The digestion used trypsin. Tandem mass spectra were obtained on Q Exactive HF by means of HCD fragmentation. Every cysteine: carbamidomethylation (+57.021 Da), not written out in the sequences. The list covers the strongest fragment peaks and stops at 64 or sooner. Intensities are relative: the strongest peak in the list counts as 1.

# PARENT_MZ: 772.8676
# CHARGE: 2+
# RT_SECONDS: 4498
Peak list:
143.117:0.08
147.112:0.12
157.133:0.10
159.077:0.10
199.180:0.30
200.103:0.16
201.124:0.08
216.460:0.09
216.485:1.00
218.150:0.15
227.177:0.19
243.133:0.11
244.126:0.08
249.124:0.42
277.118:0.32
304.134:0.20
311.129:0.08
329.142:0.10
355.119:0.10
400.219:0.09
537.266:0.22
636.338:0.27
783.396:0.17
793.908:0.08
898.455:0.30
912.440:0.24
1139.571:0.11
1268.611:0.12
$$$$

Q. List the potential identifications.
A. FEENLEFVGFDAK
Reliability: secure, 99%

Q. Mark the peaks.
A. y1 147.11; y2-NH3 201.12; y2 218.15; int. LE 243.13; a2 249.12; b2 277.12; y5 537.27; y6 636.34; y7 783.40; y8 912.44; y10 1139.57; y11 1268.61